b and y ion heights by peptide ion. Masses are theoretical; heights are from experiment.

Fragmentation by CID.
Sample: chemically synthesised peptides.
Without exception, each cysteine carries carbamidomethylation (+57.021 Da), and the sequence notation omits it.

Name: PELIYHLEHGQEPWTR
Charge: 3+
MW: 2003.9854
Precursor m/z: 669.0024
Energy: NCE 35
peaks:
    1552.73 1 <y12>
    1446.70 1 <b12>
    1389.67 1 <y11>
    1317.66 1 <b11>
    1252.61 1 <y10>
    1189.60 1 <b10>
    1139.52 3 <y9>
    1132.58 2 <b9>
    1010.48 4 <y8>
    995.52 6 <b8>
    954.47 23 <y15²⁺>
    915.94 2 <b15²⁺>
    889.95 100 <y14²⁺>
    873.42 15 <y7>
    866.48 3 <b7>
    865.42 2 <b14²⁺>
    833.41 40 <y13²⁺>
    816.40 5 <y6>
    776.87 66 <y12²⁺>
    772.38 1 <b13²⁺>
    753.39 5 <b6>
    723.85 17 <b12²⁺>
    695.34 24 <y11²⁺>
    688.34 5 <y5>
    626.81 11 <y10²⁺>
    616.33 2 <b5>
    595.30 6 <b10²⁺>
    570.27 4 <y9²⁺>
    566.79 8 <b9²⁺>
    559.30 19 <y4>
    505.74 13 <y8²⁺>
    498.26 3 <b8²⁺>
    462.25 1 <y3>
    453.27 6 <b4>
    437.21 1 <y7²⁺>
    433.74 1 <b7²⁺>
    377.20 2 <b6²⁺>
    340.19 15 <b3>
    280.15 1 <y4²⁺>
    276.17 1 <y2>
    227.10 12 <b2>

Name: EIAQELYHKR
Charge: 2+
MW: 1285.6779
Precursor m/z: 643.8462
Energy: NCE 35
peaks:
    1112.57 24 <b9>
    1044.56 21 <y8>
    984.48 11 <b8>
    973.52 15 <y7>
    847.42 5 <b7>
    845.46 26 <y6>
    716.42 43 <y5>
    684.36 8 <b6>
    603.34 94 <y4>
    579.32 51 <y9²⁺>
    571.27 19 <b5>
    522.78 100 <y8²⁺>
    487.26 29 <y7²⁺>
    442.23 15 <b4>
    440.27 45 <y3>
    423.24 4 <y6²⁺>
    358.71 6 <y5²⁺>
    314.17 3 <b3>
    303.21 22 <y2>
    243.13 14 <b2>

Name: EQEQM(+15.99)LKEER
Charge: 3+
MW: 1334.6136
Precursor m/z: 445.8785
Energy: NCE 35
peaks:
    903.42 1 <b7>
    775.33 1 <b6>
    674.38 1 <y5>
    662.24 1 <b5>
    603.79 1 <y9²⁺>
    581.26 1 <b9²⁺>
    561.30 1 <y4>
    539.76 100 <y8²⁺>
    516.74 1 <b8²⁺>
    515.21 1 <b4>
    475.24 67 <y7²⁺>
    452.22 1 <b7²⁺>
    433.20 5 <y3>
    411.21 42 <y6²⁺>
    387.15 1 <b3>
    337.70 10 <y5²⁺>
    304.16 3 <y2>
    281.15 9 <y4²⁺>
    258.11 3 <b2>
    217.11 1 <y3²⁺>
    175.12 1 <y1>

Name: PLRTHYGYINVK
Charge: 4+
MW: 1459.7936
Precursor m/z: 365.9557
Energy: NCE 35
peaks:
    988.50 1 <b8>
    856.46 1 <y7>
    825.44 1 <b7>
    768.42 1 <b6>
    693.39 1 <y6>
    682.38 1 <y11²⁺>
    636.37 1 <y5>
    605.35 1 <b5>
    551.30 10 <b9²⁺>
    497.26 1 <y8²⁺>
    494.75 100 <b8²⁺>
    473.31 9 <y4>
    468.29 1 <b4>
    455.25 2 <y11³⁺>
    438.90 1 <b11³⁺>
    428.73 3 <y7²⁺>
    417.56 1 <y10³⁺>
    413.22 15 <b7²⁺>
    405.88 3 <b10³⁺>
    384.71 1 <b6²⁺>
    360.22 36 <y3>
    347.20 1 <y6²⁺>
    331.84 1 <y8³⁺>
    330.17 2 <b8³⁺>
    318.69 1 <y5²⁺>
    303.18 5 <b5²⁺>
    275.82 8 <b7³⁺>
    256.81 1 <b6³⁺>
    246.18 5 <y2>
    237.16 3 <y4²⁺>
    211.14 1 <b2>
    184.13 1 <b3²⁺>
    180.62 1 <y3²⁺>
    147.11 4 <y1>
    123.59 1 <y2²⁺>

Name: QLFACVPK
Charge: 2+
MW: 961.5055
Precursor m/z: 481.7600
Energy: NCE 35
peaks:
    834.45 1 <y7>
    816.41 1 <b7>
    721.37 79 <y6>
    719.35 8 <b6>
    620.29 1 <b5>
    574.30 95 <y5>
    503.26 81 <y4>
    460.26 16 <b4>
    417.73 1 <y7²⁺>
    389.22 8 <b3>
    361.19 100 <y6²⁺>
    343.23 68 <y3>
    252.14 1 <y4²⁺>
    244.17 77 <y2>
    242.15 19 <b2>
    147.11 4 <y1>

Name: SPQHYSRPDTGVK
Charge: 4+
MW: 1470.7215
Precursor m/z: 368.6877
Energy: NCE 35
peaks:
    859.46 1 <y8>
    700.30 1 <b6>
    663.32 1 <b12²⁺>
    644.33 1 <y11²⁺>
    616.33 1 <y6>
    613.78 11 <b11²⁺>
    585.27 1 <b10²⁺>
    580.30 4 <y10²⁺>
    534.75 1 <b9²⁺>
    519.28 1 <y5>
    511.77 12 <y9²⁺>
    462.24 100 <y12³⁺>
    450.21 5 <b4>
    442.55 1 <b12³⁺>
    430.24 16 <y8²⁺>
    429.89 16 <y11³⁺>
    428.71 1 <b7²⁺>
    409.52 1 <b11³⁺>
    404.25 3 <y4>
    390.52 1 <b10³⁺>
    387.20 3 <y10³⁺>
    386.72 1 <y7²⁺>
    356.83 5 <b9³⁺>
    350.66 4 <b6²⁺>
    341.51 4 <y9³⁺>
    318.49 1 <b8³⁺>
    313.15 1 <b3>
    308.67 1 <y6²⁺>
    307.14 1 <b5²⁺>
    303.20 1 <y3>
    287.16 1 <y8³⁺>
    286.14 1 <b7³⁺>
    258.15 1 <y7³⁺>
    246.18 1 <y2>
    225.61 5 <b4²⁺>
    202.63 1 <y4²⁺>
    185.09 4 <b2>
    152.10 1 <y3²⁺>
    147.11 2 <y1>

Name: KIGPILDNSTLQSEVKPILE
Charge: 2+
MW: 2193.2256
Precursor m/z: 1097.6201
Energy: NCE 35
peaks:
    1953.05 2 <y18>
    1896.03 2 <y17>
    1821.01 4 <b17>
    1798.98 1 <y16>
    1723.96 43 <b16>
    1685.90 7 <y15>
    1595.86 44 <b15>
    1572.81 13 <y14>
    1496.80 20 <b14>
    1457.78 23 <y13>
    1367.75 6 <b13>
    1343.74 9 <y12>
    1280.72 15 <b12>
    1256.71 7 <y11>
    1155.66 7 <y10>
    1152.66 14 <b11>
    1042.58 8 <y9>
    1039.58 18 <b10>
    1033.57 37 <y19²⁺>
    1024.09 100 <b19²⁺>
    977.03 12 <y18²⁺>
    967.55 32 <b18²⁺>
    948.52 14 <y17²⁺>
    938.53 8 <b9>
    914.52 17 <y8>
    911.01 30 <b17²⁺>
    899.99 3 <y16²⁺>
    862.48 6 <b16²⁺>
    851.50 11 <b8>
    843.45 7 <y15²⁺>
    827.49 7 <y7>
    798.44 8 <b15²⁺>
    748.90 2 <b14²⁺>
    737.46 27 <b7>
    729.40 3 <y13²⁺>
    698.44 16 <y6>
    684.38 3 <b13²⁺>
    672.37 2 <y12²⁺>
    640.86 6 <b12²⁺>
    622.43 6 <b6>
    599.38 22 <y5>
    578.33 2 <y10²⁺>
    576.83 2 <b11²⁺>
    520.29 1 <b10²⁺>
    509.34 5 <b5>
    471.28 23 <y4>
    396.26 2 <b4>
    374.23 3 <y3>

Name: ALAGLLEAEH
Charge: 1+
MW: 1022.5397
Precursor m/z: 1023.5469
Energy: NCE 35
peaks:
    868.48 100 <b9>
    839.43 16 <y8>
    768.39 37 <y7>
    739.43 49 <b8>
    711.37 42 <y6>
    668.40 49 <b7>
    598.28 35 <y5>
    539.36 4 <b6>
    485.20 19 <y4>
    426.27 29 <b5>

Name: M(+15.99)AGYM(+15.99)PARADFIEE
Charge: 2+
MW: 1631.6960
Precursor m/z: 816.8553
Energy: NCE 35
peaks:
    1485.67 1 <y13>
    1485.65 1 <b13>
    1414.63 6 <y12>
    1357.61 24 <y11>
    1356.61 48 <b12>
    1243.52 25 <b11>
    1194.55 11 <y10>
    1096.46 14 <b10>
    1047.51 40 <y9>
    981.43 7 <b9>
    950.46 2 <y8>
    910.39 9 <b8>
    879.42 9 <y7>
    754.29 6 <b7>
    743.34 100 <y13²⁺>
    743.33 100 <b13²⁺>
    723.32 5 <y6>
    707.82 5 <y12²⁺>
    683.25 7 <b6>
    678.81 43 <b12²⁺>
    652.28 3 <y5>
    622.27 19 <b11²⁺>
    597.78 1 <y10²⁺>
    586.20 17 <b5>
    548.73 3 <b10²⁺>
    537.26 6 <y4>
    524.26 1 <y9²⁺>
    491.22 1 <b9²⁺>
    475.73 1 <y8²⁺>
    455.70 1 <b8²⁺>
    440.21 1 <y7²⁺>
    439.16 4 <b4>
    390.19 8 <y3>
    277.10 5 <y2>
    276.10 1 <b3>

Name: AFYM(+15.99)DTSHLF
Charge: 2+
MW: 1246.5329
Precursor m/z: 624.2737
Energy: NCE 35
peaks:
    1176.50 1 <y9>
    1082.46 13 <b9>
    1029.43 18 <y8>
    969.38 9 <b8>
    866.37 13 <y7>
    832.32 3 <b7>
    745.29 4 <b6>
    719.34 12 <y6>
    644.24 4 <b5>
    604.31 13 <y5>
    588.76 17 <y9²⁺>
    541.73 100 <b9²⁺>
    529.21 8 <b4>
    515.22 57 <y8²⁺>
    503.26 6 <y4>
    485.19 18 <b8²⁺>
    416.23 4 <y3>
    382.18 5 <b3>
    360.17 1 <y6²⁺>
    279.17 4 <y2>
    219.11 4 <b2>

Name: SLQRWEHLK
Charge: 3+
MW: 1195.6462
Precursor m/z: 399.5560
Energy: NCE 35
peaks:
    937.46 1 <b7>
    868.48 1 <y6>
    800.40 1 <b6>
    712.38 1 <y5>
    671.36 1 <b5>
    555.31 4 <y8²⁺>
    526.30 3 <y4>
    525.78 2 <b8²⁺>
    498.77 100 <y7²⁺>
    485.28 1 <b4>
    469.24 3 <b7²⁺>
    434.74 5 <y6²⁺>
    400.71 1 <b6²⁺>
    397.26 1 <y3>
    356.69 1 <y5²⁺>
    336.18 1 <b5²⁺>
    329.18 1 <b3>
    263.65 1 <y4²⁺>
    260.20 1 <y2>
    243.15 1 <b4²⁺>
    201.12 6 <b2>
    199.13 1 <y3²⁺>
    147.11 1 <y1>

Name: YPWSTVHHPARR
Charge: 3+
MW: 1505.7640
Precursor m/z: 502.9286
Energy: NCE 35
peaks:
    1246.66 1 <y10>
    1008.47 1 <b8>
    872.50 1 <y7>
    871.41 2 <b7>
    773.43 1 <y6>
    734.35 1 <b6>
    672.36 27 <y11²⁺>
    666.83 4 <b11²⁺>
    636.37 1 <y5>
    635.28 1 <b5>
    623.83 100 <y10²⁺>
    553.26 1 <b9²⁺>
    534.23 1 <b4>
    530.79 33 <y9²⁺>
    499.31 1 <y4>
    487.28 12 <y8²⁺>
    447.20 5 <b3>
    436.75 4 <y7²⁺>
    436.21 1 <b7²⁺>
    402.26 2 <y3>
    387.22 2 <y6²⁺>
    331.22 1 <y2>
    318.69 3 <y5²⁺>
    261.12 6 <b2>
    250.16 2 <y4²⁺>
    175.12 4 <y1>
    166.11 1 <y2²⁺>

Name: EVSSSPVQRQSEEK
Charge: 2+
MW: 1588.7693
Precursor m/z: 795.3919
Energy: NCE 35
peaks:
    1443.67 25 <b13>
    1361.67 11 <y12>
    1314.63 46 <b12>
    1274.63 6 <y11>
    1187.60 15 <y10>
    1185.59 11 <b11>
    1100.57 75 <y9>
    1098.55 13 <b10>
    1003.52 5 <y8>
    970.50 11 <b9>
    904.45 19 <y7>
    814.39 1 <b8>
    776.39 25 <y6>
    730.87 54 <y13²⁺>
    722.34 10 <b13²⁺>
    686.34 2 <b7>
    681.34 100 <y12²⁺>
    657.82 2 <b12²⁺>
    637.82 12 <y11²⁺>
    620.29 8 <y5>
    594.30 13 <y10²⁺>
    593.30 1 <b11²⁺>
    587.27 1 <b6>
    550.79 34 <y9²⁺>
    549.78 1 <b10²⁺>
    502.26 1 <y8²⁺>
    492.23 11 <y4>
    490.21 2 <b5>
    405.20 3 <y3>
    403.18 1 <b4>
    316.15 2 <b3>
    276.16 15 <y2>
    229.12 1 <b2>